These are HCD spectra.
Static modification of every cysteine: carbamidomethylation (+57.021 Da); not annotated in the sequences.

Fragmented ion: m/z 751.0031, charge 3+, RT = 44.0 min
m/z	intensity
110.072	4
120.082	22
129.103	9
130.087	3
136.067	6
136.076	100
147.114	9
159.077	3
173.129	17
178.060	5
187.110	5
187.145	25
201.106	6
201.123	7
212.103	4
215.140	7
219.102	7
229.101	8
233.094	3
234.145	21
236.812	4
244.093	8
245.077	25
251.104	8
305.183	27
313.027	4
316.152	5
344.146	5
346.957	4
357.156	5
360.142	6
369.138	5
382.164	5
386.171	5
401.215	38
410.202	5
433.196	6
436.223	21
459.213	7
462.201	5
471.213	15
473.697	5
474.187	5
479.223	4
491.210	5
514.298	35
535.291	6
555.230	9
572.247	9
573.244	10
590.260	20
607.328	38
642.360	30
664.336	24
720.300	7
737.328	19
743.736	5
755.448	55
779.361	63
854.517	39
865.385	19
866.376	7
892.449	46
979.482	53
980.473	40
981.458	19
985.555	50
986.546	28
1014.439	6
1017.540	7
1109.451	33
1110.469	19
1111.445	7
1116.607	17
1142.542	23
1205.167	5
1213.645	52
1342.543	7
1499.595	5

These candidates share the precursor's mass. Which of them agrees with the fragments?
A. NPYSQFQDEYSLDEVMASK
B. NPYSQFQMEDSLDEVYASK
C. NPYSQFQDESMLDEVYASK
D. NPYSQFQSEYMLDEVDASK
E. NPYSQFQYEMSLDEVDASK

Chosen: A (NPYSQFQDEYSLDEVMASK).

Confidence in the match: firm, 99%
Fragment assignments:
ion	m/z
y1	147.114
y2	234.145
y3	305.183
y4	436.223
y5	535.291
y6	664.336
y7	779.361
y8	892.449
y9	979.482
y10	1142.542
b2	212.103
b4	462.201
b5	590.260
b6	737.328
b7	865.385
b9	1109.451
y1-H2O	129.103
y1-NH3	130.087
b3-H2O	357.156
b5-H2O	572.247
b6-NH3	720.300
int AS	159.077
int SL-CO	173.129
int SL	201.123
int YS-H2O	233.094
int QD	244.093
int DE	245.077
int YS	251.104
int SLD	316.152
int DEV	344.146
imm(F)	120.082
imm(Y)	136.076